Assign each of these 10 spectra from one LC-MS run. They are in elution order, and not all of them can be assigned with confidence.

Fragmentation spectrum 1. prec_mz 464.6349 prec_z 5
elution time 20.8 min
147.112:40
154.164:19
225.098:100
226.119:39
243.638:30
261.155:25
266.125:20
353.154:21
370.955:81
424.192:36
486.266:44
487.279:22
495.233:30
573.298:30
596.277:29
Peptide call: SHQAATPPKDGKNSQAQSPQNK (90%)
Mods: none | Molecular formula: C95H155N33O35 | Precursor error: +0.8 ppm | Measured neutral mass: 2318.138 Da
Annotated peaks:
- 147.11: y1
- 261.16: y2
- 486.27: y4
- 243.64: y4(2+)
- 573.30: y5
- 225.10: b2
- 353.15: b3
- 424.19: b4
- 495.23: b5
- 596.28: b6
- 226.12: PQ internal
- 266.13: HQ internal

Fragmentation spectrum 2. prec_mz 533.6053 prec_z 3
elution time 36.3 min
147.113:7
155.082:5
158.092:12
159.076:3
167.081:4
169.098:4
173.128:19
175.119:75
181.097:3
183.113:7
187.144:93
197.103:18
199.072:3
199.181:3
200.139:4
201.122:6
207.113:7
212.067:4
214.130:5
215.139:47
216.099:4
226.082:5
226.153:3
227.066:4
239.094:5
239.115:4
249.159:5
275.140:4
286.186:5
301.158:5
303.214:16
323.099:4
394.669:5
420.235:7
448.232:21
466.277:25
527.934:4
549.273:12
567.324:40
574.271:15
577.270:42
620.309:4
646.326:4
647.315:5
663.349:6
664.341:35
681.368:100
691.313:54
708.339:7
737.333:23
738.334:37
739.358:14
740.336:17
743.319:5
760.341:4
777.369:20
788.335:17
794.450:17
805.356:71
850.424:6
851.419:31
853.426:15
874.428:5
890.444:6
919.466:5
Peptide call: GRSFENNLNTYKR (99%)
Mods: none | Molecular formula: C68H107N23O22 | Precursor error: -1.3 ppm | Measured neutral mass: 1597.794 Da
Annotated peaks:
- 175.12: y1
- 303.21: y2
- 466.28: y3
- 567.32: y4
- 681.37: y5
- 794.45: y6
- 214.13: b2
- 301.16: b3
- 448.23: b4
- 577.27: b5
- 691.31: b6
- 805.36: b7
- 158.09: y1-NH3
- 286.19: y2-NH3
- 663.35: y5-H2O
- 664.34: y5-NH3
- 197.10: b2-NH3
- 788.34: b7-NH3
- 394.67: b7-NH3(2+)
- 420.24: a4
- 549.27: a5
- 527.93: precursor-NH3(3+)
- 216.10: NT internal

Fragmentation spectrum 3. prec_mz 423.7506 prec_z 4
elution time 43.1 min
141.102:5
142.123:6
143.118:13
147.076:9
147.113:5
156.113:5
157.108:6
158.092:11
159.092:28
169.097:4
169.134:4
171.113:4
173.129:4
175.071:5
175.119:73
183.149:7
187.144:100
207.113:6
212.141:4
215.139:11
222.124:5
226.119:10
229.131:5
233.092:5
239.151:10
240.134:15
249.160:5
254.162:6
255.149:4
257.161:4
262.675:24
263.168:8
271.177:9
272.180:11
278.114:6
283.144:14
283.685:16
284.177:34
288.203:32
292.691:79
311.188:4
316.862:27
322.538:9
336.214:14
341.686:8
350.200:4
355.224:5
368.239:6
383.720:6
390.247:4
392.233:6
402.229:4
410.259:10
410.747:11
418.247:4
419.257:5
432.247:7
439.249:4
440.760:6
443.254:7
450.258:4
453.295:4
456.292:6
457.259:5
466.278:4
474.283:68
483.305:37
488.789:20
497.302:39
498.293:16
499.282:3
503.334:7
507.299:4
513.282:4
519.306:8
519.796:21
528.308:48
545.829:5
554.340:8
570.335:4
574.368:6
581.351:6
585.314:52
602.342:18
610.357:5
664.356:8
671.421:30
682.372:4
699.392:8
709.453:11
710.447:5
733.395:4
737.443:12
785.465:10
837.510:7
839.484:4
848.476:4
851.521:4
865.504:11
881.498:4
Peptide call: AVLLTTPPLSQLPWR (45%); or LGEALPEKIREPALR (5%); or none of these (50%)
The evidence is split between these peptides.
Measured neutral mass: 1690.973 Da
Annotated peaks, assuming the first:
- 175.12: y1
- 699.39: y5
- 350.20: y5(2+)
- 450.26: y7(2+)
- 171.11: b2
- 157.11: y1-H2O
- 158.09: y1-NH3
- 682.37: y5-NH3
- 341.69: y5-NH3(2+)
- 881.50: y7-H2O
- 143.12: a2
- 159.09: W immonium

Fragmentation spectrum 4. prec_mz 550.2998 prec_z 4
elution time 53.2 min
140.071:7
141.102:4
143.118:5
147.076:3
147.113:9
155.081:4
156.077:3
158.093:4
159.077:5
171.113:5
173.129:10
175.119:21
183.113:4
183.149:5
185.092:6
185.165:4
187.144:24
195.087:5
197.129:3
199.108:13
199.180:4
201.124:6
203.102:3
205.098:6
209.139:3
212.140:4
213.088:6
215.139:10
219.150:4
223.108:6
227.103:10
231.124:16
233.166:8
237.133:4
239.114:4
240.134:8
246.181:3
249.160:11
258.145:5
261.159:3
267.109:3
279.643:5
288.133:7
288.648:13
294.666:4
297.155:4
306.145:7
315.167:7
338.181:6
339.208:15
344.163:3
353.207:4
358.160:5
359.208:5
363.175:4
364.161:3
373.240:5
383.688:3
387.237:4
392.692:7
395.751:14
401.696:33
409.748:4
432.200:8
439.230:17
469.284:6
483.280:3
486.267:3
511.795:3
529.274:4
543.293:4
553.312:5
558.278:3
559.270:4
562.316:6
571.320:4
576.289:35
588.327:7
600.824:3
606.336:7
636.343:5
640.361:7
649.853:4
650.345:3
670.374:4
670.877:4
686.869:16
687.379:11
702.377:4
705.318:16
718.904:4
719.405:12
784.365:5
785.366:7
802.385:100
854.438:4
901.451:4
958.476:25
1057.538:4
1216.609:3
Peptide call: ETKKHVLFGTVGVPEHTYR (99%)
Mods: none | Molecular formula: C100H156N28O28 | Precursor error: +2.6 ppm | Measured neutral mass: 2197.170 Da
Annotated peaks:
- 175.12: y1
- 338.18: y2
- 439.23: y3
- 576.29: y4
- 288.65: y4(2+)
- 802.39: y6
- 401.70: y6(2+)
- 901.45: y7
- 958.48: y8
- 1057.54: y9
- 529.27: y9(2+)
- 571.32: b10(2+)
- 158.09: y1-NH3
- 558.28: y4-H2O
- 279.64: y4-H2O(2+)
- 344.16: y5-H2O(2+)
- 784.37: y6-H2O
- 785.37: y6-NH3
- 392.69: y6-H2O(2+)
- 213.09: b2-H2O
- 606.34: b5-H2O
- 353.21: b6-H2O(2+)
- 409.75: b7-H2O(2+)
- 483.28: b8-H2O(2+)
- 511.80: b9-H2O(2+)
- 562.32: b10-H2O(2+)
- 640.36: b12-H2O(2+)
- 203.10: a2
- 159.08: GT internal
- 173.13: TV-CO internal
- 183.11: TV-H2O internal
- 197.13: VP internal
- 199.11: PE-CO internal
- 201.12: TV internal
- 205.10: FG internal
- 209.14: HV-CO internal
- 227.10: PE internal
- 233.17: LF-CO internal
- 237.13: HV internal
- 239.11: HT internal
- 240.13: GTV-H2O internal
- 258.15: GTV internal
- 261.16: LF internal
- 267.11: EH internal
- 288.13: FGT-H2O internal
- 306.15: FGT internal
- 315.17: GTVG internal
- 364.16: PEH internal

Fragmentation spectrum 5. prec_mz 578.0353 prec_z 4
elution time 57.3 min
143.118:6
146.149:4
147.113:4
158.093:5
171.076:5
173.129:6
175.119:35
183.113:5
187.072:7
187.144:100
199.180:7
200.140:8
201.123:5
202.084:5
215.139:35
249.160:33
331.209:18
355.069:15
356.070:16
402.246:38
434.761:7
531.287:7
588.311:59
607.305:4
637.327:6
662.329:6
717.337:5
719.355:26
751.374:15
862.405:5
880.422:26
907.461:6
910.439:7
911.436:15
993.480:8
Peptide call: AKQDFKELTVSNNDMGEAGVR (90%)
Mods: none | Molecular formula: C96H157N29O35S | Precursor error: +0.1 ppm | Measured neutral mass: 2308.112 Da
Annotated peaks:
- 175.12: y1
- 331.21: y3
- 402.25: y4
- 531.29: y5
- 588.31: y6
- 719.36: y7
- 200.14: b2
- 158.09: y1-NH3
- 183.11: b2-NH3

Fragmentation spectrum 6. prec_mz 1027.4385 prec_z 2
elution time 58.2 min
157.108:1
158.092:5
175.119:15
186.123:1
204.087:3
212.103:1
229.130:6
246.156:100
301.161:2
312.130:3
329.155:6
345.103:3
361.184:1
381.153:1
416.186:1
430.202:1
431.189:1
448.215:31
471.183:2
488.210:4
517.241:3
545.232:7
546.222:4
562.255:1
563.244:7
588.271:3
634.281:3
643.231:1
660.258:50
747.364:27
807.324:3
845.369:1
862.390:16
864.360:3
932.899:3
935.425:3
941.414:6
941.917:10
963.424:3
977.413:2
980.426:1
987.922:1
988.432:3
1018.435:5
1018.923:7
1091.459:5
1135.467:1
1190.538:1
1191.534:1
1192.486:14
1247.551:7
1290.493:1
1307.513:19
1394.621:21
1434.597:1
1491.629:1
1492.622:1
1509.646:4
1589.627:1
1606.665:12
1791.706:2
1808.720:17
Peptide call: GDRSEDFGVNDDLADSDAR (99%)
Mods: none | Molecular formula: C81H124N26O37 | Precursor error: +0.2 ppm | Measured neutral mass: 2052.862 Da
Annotated peaks:
- 175.12: y1
- 246.16: y2
- 361.18: y3
- 448.22: y4
- 563.24: y5
- 634.28: y6
- 747.36: y7
- 862.39: y8
- 977.41: y9
- 1091.46: y10
- 1190.54: y11
- 1247.55: y12
- 1394.62: y13
- 1509.65: y14
- 941.41: y17(2+)
- 329.16: b3
- 416.19: b4
- 545.23: b5
- 660.26: b6
- 807.32: b7
- 963.42: b9
- 1192.49: b11
- 1307.51: b12
- 1491.63: b14
- 1606.67: b15
- 1808.72: b17
- 157.11: y1-H2O
- 158.09: y1-NH3
- 229.13: y2-NH3
- 430.20: y4-H2O
- 431.19: y4-NH3
- 845.37: y8-NH3
- 1492.62: y14-NH3
- 932.90: y17-NH3(2+)
- 312.13: b3-NH3
- 643.23: b6-NH3
- 1290.49: b12-NH3
- 1589.63: b15-NH3
- 1791.71: b17-NH3
- 301.16: a3
- 935.43: a9
- 1018.44: precursor-H2O(2+)
- 1018.92: precursor-NH3(2+)
- 345.10: NDD internal
- 488.21: DRSE internal
- 941.92: y17(2+) 13C
- 1191.53: y11 13C

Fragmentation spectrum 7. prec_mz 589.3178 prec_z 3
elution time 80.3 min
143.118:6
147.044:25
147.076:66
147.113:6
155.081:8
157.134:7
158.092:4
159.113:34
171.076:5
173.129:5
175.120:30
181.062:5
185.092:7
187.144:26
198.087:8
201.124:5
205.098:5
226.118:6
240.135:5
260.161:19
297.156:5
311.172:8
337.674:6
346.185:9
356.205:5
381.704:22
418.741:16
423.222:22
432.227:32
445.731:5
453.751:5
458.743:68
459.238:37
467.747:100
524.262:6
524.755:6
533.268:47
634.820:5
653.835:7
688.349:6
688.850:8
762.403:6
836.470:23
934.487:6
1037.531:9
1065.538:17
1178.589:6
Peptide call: QARPTHATAMLQSLLQ (99%)
Mods: none | Molecular formula: C75H128N24O23S | Precursor error: +0.6 ppm | Measured neutral mass: 1764.932 Da
Annotated peaks:
- 147.08: y1
- 260.16: y2
- 356.21: b3
- 346.19: b6(2+)
- 762.40: b7
- 381.70: b7(2+)
- 432.23: b8(2+)
- 934.49: b9
- 467.75: b9(2+)
- 1065.54: b10
- 533.27: b10(2+)
- 653.84: b12(2+)
- 337.67: b6-NH3(2+)
- 423.22: b8-H2O(2+)
- 458.74: b9-H2O(2+)
- 459.24: b9-NH3(2+)
- 524.26: b10-H2O(2+)
- 524.76: b10-NH3(2+)
- 688.35: b13-H2O(2+)
- 1037.53: a10
- 173.13: SL-CO internal
- 201.12: SL internal
- 688.85: b13-H2O(2+) 13C

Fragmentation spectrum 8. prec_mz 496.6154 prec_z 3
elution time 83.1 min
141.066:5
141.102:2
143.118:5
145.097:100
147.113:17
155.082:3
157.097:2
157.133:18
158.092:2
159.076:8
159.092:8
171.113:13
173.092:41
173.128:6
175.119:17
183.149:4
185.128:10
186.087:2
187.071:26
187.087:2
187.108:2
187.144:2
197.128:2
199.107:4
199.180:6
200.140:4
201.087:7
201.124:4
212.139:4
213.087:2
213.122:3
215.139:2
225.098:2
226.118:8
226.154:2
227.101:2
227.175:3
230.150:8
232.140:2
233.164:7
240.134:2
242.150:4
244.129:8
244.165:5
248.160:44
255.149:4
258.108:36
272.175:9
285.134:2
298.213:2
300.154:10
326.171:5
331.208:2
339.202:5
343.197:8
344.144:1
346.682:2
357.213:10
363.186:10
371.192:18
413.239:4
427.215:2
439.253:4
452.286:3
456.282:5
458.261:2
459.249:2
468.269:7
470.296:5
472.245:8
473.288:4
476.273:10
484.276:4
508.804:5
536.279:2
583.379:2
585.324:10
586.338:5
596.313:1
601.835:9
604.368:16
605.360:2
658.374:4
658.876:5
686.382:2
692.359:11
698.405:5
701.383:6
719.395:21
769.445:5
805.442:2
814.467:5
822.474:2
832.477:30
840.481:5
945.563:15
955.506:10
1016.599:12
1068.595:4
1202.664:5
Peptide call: TALGEALLDKLDTK (99%)
Mods: none | Molecular formula: C65H114N16O23 | Precursor error: +0.1 ppm | Measured neutral mass: 1486.824 Da
Annotated peaks:
- 147.11: y1
- 248.16: y2
- 363.19: y3
- 476.27: y4
- 604.37: y5
- 719.40: y6
- 832.48: y7
- 945.56: y8
- 473.29: y8(2+)
- 1016.60: y9
- 508.80: y9(2+)
- 1202.66: y11
- 601.84: y11(2+)
- 658.37: y12(2+)
- 439.25: y12(3+)
- 173.09: b2
- 343.20: b4
- 472.25: b5
- 769.45: b8
- 230.15: y2-H2O
- 458.26: y4-H2O
- 459.25: y4-NH3
- 701.38: y6-H2O
- 814.47: y7-H2O
- 155.08: b2-H2O
- 145.10: a2
- 143.12: LG-CO internal
- 157.13: AL-CO internal
- 159.08: GE-CO internal
- 171.11: LG internal
- 185.13: AL internal
- 187.07: GE internal
- 199.18: LL-CO internal
- 201.09: EA internal
- 227.18: LL internal
- 242.15: ALG internal
- 244.13: DK internal
- 258.11: GEA internal
- 298.21: ALL internal
- 300.15: LGE internal
- 357.21: LDK internal
- 371.19: ALGE internal
- 413.24: ALLD internal
- 470.30: LLDK internal
- 658.88: y12(2+) 13C

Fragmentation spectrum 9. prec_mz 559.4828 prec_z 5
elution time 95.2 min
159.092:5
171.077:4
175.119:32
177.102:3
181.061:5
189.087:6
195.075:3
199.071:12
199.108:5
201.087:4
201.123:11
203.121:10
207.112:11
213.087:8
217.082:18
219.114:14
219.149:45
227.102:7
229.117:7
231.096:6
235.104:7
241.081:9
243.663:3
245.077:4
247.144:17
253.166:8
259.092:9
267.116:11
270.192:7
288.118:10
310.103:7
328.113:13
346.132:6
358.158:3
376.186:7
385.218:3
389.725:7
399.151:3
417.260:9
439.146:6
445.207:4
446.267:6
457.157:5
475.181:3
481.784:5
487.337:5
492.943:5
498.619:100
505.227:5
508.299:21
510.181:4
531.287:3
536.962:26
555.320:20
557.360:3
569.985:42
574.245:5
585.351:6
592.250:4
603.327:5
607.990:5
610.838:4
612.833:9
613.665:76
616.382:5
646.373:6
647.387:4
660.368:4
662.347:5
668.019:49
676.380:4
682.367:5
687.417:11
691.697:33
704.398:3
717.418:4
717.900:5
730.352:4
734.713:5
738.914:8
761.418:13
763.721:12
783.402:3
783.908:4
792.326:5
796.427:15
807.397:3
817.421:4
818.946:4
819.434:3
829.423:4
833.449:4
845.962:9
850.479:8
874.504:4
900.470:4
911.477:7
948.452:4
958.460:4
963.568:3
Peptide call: FVEESEAYMVDLRDFALGGRPHVR (99%)
Mods: none | Molecular formula: C124H189N35O37S | Precursor error: +2.6 ppm | Measured neutral mass: 2792.378 Da
Annotated peaks:
- 175.12: y1
- 508.30: y4
- 389.73: y7(2+)
- 446.27: y8(2+)
- 481.78: y9(2+)
- 555.32: y10(2+)
- 612.83: y11(2+)
- 498.62: y13(3+)
- 536.96: y14(3+)
- 569.99: y15(3+)
- 613.67: y16(3+)
- 668.02: y17(3+)
- 691.70: y18(3+)
- 734.71: y19(3+)
- 763.72: y20(3+)
- 247.14: b2
- 376.19: b3
- 505.23: b4
- 704.40: y6-NH3
- 761.42: y7-NH3
- 874.50: y8-NH3
- 682.37: y12-NH3(2+)
- 738.91: y13-NH3(2+)
- 796.43: y14-NH3(2+)
- 845.96: y15-NH3(2+)
- 911.48: y16-NH3(2+)
- 574.25: b5-H2O
- 219.15: a2
- 189.09: ES-CO internal
- 199.07: ES-H2O internal
- 201.09: EA internal
- 201.12: VE-CO internal
- 217.08: ES internal
- 219.11: FA internal
- 229.12: VE internal
- 231.10: EE-CO internal
- 241.08: EE-H2O internal
- 259.09: EE internal
- 270.19: LR internal
- 288.12: SEA internal
- 358.16: VEE internal
- 385.22: DLR internal

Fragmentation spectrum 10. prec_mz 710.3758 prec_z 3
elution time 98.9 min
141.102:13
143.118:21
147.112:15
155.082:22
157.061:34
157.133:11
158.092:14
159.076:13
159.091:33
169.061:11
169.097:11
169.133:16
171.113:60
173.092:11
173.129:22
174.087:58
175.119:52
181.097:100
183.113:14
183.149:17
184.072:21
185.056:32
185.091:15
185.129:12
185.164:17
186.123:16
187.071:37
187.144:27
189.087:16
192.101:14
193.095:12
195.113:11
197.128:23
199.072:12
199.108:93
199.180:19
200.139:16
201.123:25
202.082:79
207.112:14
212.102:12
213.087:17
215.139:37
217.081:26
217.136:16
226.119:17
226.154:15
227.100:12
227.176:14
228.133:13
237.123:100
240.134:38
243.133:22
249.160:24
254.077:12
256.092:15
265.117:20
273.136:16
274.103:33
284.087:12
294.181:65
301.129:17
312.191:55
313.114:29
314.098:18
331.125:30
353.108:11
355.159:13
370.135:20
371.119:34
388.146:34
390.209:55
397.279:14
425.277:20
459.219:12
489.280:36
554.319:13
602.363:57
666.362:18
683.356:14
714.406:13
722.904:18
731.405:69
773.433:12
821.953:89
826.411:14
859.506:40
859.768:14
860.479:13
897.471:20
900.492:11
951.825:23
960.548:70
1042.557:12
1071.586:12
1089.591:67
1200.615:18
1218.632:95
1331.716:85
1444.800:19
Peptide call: NSEGVPTILEETKELVGRAS (99%)
Mods: none | Molecular formula: C90H153N25O34 | Precursor error: +2.1 ppm | Measured neutral mass: 2128.106 Da
Annotated peaks:
- 390.21: y4
- 489.28: y5
- 602.36: y6
- 731.41: y7
- 859.51: y8
- 960.55: y9
- 1089.59: y10
- 1218.63: y11
- 1331.72: y12
- 666.36: y12(2+)
- 1444.80: y13
- 722.90: y13(2+)
- 773.43: y14(2+)
- 821.95: y15(2+)
- 202.08: b2
- 331.13: b3
- 388.15: b4
- 159.08: y2-H2O
- 158.09: y3-H2O(2+)
- 1071.59: y10-H2O
- 1200.62: y11-H2O
- 184.07: b2-H2O
- 185.06: b2-NH3
- 313.11: b3-H2O
- 314.10: b3-NH3
- 370.14: b4-H2O
- 371.12: b4-NH3
- 174.09: a2
- 169.06: EG-H2O internal
- 169.13: VP-CO internal
- 171.11: PT-CO internal
- 181.10: PT-H2O internal
- 187.07: EG internal
- 187.14: TI-CO internal
- 189.09: SE-CO internal
- 197.13: VP internal
- 199.07: SE-H2O internal
- 199.11: PT internal
- 199.18: IL-CO internal
- 215.14: TI internal
- 217.08: SE internal
- 227.18: IL internal
- 243.13: LE internal
- 256.09: SEG-H2O internal
- 274.10: SEG internal
- 294.18: PTI-H2O internal
- 312.19: PTI internal
- 425.28: PTIL internal
- 554.32: PTILE internal
- 683.36: PTILEE internal

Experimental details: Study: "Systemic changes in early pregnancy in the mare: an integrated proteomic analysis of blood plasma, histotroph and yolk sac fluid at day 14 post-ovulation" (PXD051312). This sample is of Equus caballus origin. Proteolytic enzyme: trypsin. The data were collected using HCD fragmentation.